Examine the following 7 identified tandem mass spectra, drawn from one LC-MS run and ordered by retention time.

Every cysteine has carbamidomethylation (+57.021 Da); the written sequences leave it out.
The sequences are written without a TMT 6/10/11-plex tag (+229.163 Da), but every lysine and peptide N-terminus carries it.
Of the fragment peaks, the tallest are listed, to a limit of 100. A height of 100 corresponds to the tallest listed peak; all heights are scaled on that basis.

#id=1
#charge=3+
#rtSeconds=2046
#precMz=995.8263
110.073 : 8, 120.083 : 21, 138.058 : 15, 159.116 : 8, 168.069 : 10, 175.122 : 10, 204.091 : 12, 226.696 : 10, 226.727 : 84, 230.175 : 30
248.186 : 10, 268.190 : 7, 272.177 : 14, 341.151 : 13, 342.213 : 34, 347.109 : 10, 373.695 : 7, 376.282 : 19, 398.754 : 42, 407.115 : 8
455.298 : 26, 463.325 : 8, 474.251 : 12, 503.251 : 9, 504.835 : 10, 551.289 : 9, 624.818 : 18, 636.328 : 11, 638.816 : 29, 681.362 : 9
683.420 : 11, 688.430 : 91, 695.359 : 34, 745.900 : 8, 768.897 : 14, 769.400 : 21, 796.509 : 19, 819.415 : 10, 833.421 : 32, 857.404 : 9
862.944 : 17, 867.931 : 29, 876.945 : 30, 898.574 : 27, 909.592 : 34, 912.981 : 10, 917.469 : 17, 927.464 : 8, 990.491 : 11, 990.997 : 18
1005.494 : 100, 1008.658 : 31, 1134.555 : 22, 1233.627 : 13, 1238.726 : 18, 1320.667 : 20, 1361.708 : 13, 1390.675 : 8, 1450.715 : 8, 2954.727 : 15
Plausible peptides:
1) EDDREAPSFLFESVEPGSQMSSVGR: fairly high
Mods: only the fixed ones | Molecular formula: C124[13C]4H198N33[15N]O46S | Calculated mass: 2984.4025 Da | Error: +18.3 ppm | Backbone bonds with an ion: 10 of 24
Fragment assignments: 120.083 = imm(F), 175.122 = y1, 230.175 = cleaved tag, 373.695 = y7-H2O^2, 474.251 = b2, 503.251 = y10^2, 636.328 = y6, 638.816 = b9^2, 695.359 = b10^2, 768.897 = b11^2, 769.400 = b11^2 iso1, 833.421 = b12^2, 857.404 = b5-NH3, 867.931 = b13-H2O^2, 876.945 = b13^2, 917.469 = b14-H2O^2, 927.464 = b6-H2O, 990.997 = b15^2, 1005.494 = y10, 1134.555 = y11, 1233.627 = y12, 1320.667 = y13

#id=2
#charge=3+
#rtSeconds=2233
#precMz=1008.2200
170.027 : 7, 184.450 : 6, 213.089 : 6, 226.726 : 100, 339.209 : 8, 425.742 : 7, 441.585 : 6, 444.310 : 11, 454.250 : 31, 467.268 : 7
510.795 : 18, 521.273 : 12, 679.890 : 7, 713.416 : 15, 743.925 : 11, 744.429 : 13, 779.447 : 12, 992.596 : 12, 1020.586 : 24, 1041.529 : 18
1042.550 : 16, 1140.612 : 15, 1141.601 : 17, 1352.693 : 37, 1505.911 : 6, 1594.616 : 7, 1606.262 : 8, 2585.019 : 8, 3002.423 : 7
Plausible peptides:
1) TLPGDHGLPLQQALPDVPPGMAEAVNR: fairly high
Mods: only the fixed ones | Molecular formula: C130[13C]4H217N36[15N]O40S | Calculated mass: 3021.5909 Da | Error: +15.6 ppm | Backbone bonds with an ion: 11 of 26
Fragment assignments: 213.089 = int PD, 339.209 = int PLQ, 425.742 = b6^2, 444.310 = b2, 454.250 = b7^2, 467.268 = int PLQQ, 510.795 = b8^2, 521.273 = y10^2, 679.890 = b11^2, 713.416 = b5, 743.925 = b12^2, 744.429 = b12^2 iso1, 779.447 = b13^2, 992.596 = a8, 1020.586 = b8, 1041.529 = y10, 1042.550 = y10 iso1, 1140.612 = y11, 1141.601 = y11 iso1, 1352.693 = y13

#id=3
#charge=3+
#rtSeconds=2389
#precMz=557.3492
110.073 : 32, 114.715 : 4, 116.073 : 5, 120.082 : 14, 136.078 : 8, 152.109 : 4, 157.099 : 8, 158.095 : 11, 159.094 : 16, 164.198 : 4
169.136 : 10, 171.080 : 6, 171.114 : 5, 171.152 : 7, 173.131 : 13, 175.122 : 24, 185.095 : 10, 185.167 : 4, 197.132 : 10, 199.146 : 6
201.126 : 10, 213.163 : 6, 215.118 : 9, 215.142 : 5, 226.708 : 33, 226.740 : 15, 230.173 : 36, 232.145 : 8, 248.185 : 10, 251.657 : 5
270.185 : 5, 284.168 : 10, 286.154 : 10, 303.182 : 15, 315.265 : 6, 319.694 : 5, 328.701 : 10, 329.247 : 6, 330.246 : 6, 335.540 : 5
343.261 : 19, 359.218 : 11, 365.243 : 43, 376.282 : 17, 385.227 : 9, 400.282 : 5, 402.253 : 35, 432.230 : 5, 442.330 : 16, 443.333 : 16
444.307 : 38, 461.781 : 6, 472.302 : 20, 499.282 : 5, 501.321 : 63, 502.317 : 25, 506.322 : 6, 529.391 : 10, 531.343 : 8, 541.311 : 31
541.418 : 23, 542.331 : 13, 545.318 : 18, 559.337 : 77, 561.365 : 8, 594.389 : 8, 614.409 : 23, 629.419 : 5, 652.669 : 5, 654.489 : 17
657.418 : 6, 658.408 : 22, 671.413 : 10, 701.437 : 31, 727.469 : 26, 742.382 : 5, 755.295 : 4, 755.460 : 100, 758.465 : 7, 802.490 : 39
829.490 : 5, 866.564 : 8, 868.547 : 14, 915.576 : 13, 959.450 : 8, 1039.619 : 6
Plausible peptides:
1) ELSPVITSIVVAGR: high
Mods: only the fixed ones | Molecular formula: C72[13C]4H133N18[15N]O22 | Calculated mass: 1668.9977 Da | Error: +16.8 ppm | Backbone bonds with an ion: 12 of 13
Fragment assignments: 157.099 = int SP-CO, 158.095 = y1-NH3, 169.136 = int PV-CO, 171.114 = int VA, 171.152 = int VV-CO, 173.131 = int LS-CO, 175.122 = y1, 185.095 = int SP, 185.167 = int VI-CO, 197.132 = int PV, 199.146 = int VV, 201.126 = int LS, 213.163 = int VI, 215.118 = y2-NH3, 215.142 = int IT, 230.173 = cleaved tag, 232.145 = y2, 270.185 = int VVA, 284.168 = int SPV, 286.154 = y3-NH3, 303.182 = y3, 359.218 = b1, 385.227 = y4-NH3, 402.253 = y4, 444.307 = a2, 472.302 = b2, 501.321 = y5, 502.317 = y5 iso1, 531.343 = a3, 559.337 = b3, 614.409 = y6, 701.437 = y7, 727.469 = a5, 755.460 = b5, 802.490 = y8, 868.547 = b6, 915.576 = y9

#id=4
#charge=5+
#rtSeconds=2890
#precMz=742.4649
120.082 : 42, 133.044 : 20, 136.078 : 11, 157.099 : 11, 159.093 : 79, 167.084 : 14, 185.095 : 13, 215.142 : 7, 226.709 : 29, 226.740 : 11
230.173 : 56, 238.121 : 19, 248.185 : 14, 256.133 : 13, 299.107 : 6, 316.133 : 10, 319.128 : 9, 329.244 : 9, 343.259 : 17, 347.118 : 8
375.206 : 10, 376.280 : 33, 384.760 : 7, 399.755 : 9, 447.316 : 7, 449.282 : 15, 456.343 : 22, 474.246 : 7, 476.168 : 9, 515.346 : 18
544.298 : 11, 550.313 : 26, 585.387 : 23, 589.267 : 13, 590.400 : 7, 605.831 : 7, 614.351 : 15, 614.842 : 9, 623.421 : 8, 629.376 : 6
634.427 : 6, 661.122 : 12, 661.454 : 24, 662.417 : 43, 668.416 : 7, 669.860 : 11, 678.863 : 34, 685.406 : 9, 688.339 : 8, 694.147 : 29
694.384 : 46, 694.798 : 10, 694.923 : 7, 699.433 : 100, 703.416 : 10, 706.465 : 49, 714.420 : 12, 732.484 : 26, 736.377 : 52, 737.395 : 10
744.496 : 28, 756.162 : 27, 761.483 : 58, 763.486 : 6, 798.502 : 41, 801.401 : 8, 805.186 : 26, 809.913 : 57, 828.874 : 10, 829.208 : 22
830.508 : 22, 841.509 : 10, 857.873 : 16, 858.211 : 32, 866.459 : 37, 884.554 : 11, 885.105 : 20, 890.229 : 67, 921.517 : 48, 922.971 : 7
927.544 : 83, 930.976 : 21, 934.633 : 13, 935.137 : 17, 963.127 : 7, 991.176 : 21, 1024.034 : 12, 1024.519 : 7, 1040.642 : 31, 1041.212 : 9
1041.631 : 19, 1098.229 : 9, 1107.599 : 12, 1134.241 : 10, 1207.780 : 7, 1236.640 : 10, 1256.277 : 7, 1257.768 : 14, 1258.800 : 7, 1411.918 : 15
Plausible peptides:
1) ILENVELPSAFADVIVKPVNKPVTAK: high
Mods: only the fixed ones | Molecular formula: C161[13C]16H295N35[15N]4O45 | Calculated mass: 3707.2412 Da | Error: +12.6 ppm | Backbone bonds with an ion: 20 of 25
Fragment assignments: 120.082 = imm(F), 230.173 = cleaved tag, 238.121 = int PSA-H2O, 256.133 = int PSA, 343.259 = b1, 376.280 = y1, 447.316 = y2, 456.343 = b2, 474.246 = int PSAFA, 585.387 = b3, 589.267 = int PSAFAD, 590.400 = y10^3, 623.421 = y11^3, 661.122 = y12^3, 661.454 = y12^3 iso1, 694.147 = y13^3, 699.433 = b4, 706.465 = y9^2, 732.484 = y14^3, 744.496 = y5, 756.162 = y15^3, 798.502 = b5, 805.186 = y16^3, 828.874 = y17^3, 829.208 = y17^3 iso1, 857.873 = y18^3, 858.211 = y18^3 iso1, 885.105 = y10^2, 890.229 = y19^3, 927.544 = b6, 934.633 = y11^2, 935.137 = y11^2 iso1, 991.176 = y12^2, 1040.642 = b7, 1041.631 = b7 iso1, 1098.229 = y14^2, 1411.918 = y9

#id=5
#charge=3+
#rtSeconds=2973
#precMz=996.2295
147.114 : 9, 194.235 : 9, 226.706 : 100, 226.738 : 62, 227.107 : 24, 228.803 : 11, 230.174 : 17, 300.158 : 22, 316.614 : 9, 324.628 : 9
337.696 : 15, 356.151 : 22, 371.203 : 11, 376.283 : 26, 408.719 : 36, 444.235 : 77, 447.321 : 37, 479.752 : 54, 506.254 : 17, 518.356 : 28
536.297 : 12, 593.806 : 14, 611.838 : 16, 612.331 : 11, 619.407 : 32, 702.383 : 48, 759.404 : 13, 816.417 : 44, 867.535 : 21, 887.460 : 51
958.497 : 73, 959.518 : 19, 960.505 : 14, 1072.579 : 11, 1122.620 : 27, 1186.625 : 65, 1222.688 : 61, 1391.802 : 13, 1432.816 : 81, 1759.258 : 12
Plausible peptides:
1) EM[Oxidation]PVGGAALDLVGVPLPEETFTAAK: high
Mods: oxidation on M2 | Molecular formula: C129[13C]8H222N28[15N]2O41S | Calculated mass: 2985.6139 Da | Error: +17.7 ppm | Backbone bonds with an ion: 14 of 24
Fragment assignments: 227.107 = int PE, 230.174 = cleaved tag, 300.158 = int ALD, 356.151 = int PEE, 371.203 = int AALD, 376.283 = y1, 447.321 = y2, 506.254 = b2, 518.356 = y3, 611.838 = y9^2, 612.331 = y9^2 iso1, 619.407 = y4, 702.383 = b4, 759.404 = b5, 816.417 = b6, 867.535 = y6, 887.460 = b7, 958.497 = b8, 1122.620 = b10-CH4SO, 1186.625 = b10, 1222.688 = y9, 1391.802 = b13-CH4SO, 1432.816 = y11

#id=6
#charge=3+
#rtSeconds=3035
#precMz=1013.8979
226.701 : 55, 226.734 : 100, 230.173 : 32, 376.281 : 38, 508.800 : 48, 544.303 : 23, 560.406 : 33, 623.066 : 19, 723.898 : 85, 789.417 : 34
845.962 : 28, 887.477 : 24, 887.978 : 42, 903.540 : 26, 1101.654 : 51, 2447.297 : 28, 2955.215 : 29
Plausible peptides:
1) AQDKDALMDMLTFPTVEDAIK: fairly high
Mods: only the fixed ones | Molecular formula: C126[13C]12H226N27[15N]3O41S2 | Calculated mass: 3038.6277 Da | Error: +14.5 ppm | Backbone bonds with an ion: 9 of 20
Fragment assignments: 230.173 = cleaved tag, 376.281 = y1, 508.800 = b5^2, 544.303 = b3, 560.406 = y3, 723.898 = b9^2, 789.417 = b10^2, 845.962 = b11^2, 887.477 = b12-H2O^2, 887.978 = b12-NH3^2, 903.540 = y6, 1101.654 = y8

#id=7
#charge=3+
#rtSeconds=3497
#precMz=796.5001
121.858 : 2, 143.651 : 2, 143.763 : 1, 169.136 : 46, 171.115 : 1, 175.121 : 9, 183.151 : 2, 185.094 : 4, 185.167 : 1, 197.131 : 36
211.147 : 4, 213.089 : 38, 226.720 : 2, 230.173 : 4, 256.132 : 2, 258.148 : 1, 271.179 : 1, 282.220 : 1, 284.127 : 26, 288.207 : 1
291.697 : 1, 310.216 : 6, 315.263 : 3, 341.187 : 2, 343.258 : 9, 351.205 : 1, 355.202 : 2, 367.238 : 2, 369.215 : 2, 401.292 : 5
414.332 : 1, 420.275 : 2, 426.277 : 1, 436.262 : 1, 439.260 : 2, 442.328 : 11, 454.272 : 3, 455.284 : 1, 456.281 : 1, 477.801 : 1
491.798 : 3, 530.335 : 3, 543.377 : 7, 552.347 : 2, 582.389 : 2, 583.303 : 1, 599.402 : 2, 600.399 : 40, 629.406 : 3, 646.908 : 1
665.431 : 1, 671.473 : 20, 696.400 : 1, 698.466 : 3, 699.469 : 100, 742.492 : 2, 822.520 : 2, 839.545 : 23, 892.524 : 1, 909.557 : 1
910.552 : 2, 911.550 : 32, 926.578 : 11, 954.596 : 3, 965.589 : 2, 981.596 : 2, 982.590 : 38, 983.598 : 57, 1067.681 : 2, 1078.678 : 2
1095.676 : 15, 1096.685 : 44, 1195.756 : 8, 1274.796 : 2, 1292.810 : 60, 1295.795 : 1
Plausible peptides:
1) IVTGVPDAIPVIGSPLVELLR: high
Mods: only the fixed ones | Molecular formula: C108[13C]4H192N25[15N]O30 | Calculated mass: 2386.4402 Da | Error: +16.0 ppm | Backbone bonds with an ion: 19 of 20 | From protein: Cytochrome b6 (petB, P56773) | Residues: 150-170
Fragment assignments: 169.136 = int VP-CO, 171.115 = int IG, 175.121 = y1, 183.151 = int IP-CO, 185.094 = int SP, 197.131 = int VP, 211.147 = int IP, 213.089 = int PD, 230.173 = cleaved tag, 258.148 = int VTG, 271.179 = y2-NH3, 284.127 = int PDA, 288.207 = y2, 310.216 = int IPV, 315.263 = a1, 343.258 = b1, 355.202 = int TGVP, 367.238 = int PVIG, 401.292 = y3, 414.332 = a2, 420.275 = y7^2, 439.260 = int PLVE, 442.328 = b2, 454.272 = int PVIGS, 455.284 = y8-NH3^2, 530.335 = y4, 543.377 = b3, 552.347 = int PLVEL, 582.389 = b4-H2O, 600.399 = b4, 629.406 = y5, 646.908 = y12^2, 665.431 = int PLVELL, 671.473 = a5, 699.469 = b5, 742.492 = y6, 822.520 = y7-NH3, 839.545 = y7, 909.557 = y8-NH3, 911.550 = b7, 926.578 = y8, 954.596 = a8, 965.589 = y9-H2O, 982.590 = b8, 983.598 = y9, 1067.681 = a9, 1078.678 = y10-H2O, 1095.676 = b9, 1096.685 = y10, 1195.756 = y11, 1274.796 = y12-H2O, 1292.810 = y12

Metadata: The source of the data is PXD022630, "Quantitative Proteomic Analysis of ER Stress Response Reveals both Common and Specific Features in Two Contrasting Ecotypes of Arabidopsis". Biological source: Arabidopsis thaliana. The proteins had been digested by trypsin. Instrument: Q Exactive; fragmentation: HCD.